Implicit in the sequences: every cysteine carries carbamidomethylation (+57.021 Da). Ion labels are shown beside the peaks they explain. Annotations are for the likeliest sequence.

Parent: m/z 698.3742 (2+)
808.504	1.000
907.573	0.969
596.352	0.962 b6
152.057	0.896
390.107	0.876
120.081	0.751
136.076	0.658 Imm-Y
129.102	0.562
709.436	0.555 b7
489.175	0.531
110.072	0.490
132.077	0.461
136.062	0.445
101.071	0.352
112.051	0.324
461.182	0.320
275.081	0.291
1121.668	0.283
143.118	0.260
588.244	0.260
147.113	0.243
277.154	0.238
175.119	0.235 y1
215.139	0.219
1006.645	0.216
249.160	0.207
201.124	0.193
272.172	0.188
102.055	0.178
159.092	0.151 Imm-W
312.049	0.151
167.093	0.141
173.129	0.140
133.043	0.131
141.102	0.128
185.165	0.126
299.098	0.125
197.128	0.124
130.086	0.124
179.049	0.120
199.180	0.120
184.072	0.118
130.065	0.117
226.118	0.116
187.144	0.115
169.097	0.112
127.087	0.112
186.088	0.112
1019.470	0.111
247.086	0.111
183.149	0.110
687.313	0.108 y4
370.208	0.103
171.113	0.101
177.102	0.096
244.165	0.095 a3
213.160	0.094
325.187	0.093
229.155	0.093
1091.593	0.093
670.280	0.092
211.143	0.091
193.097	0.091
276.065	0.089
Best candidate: SALNPLIYYWR, weak
Observed mass: 1394.734 Da

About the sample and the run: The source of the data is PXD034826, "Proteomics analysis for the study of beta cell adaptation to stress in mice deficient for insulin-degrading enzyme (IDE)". The sample analysed here came from Mus musculus. Recorded for this sample: strain: NOD; material: pancreatic islets. The peptides come from proteins digested with trypsin. Measurements were performed with timsTOF as the instrument. Fragments with a clear isotope pattern were recalculated as singly charged ions.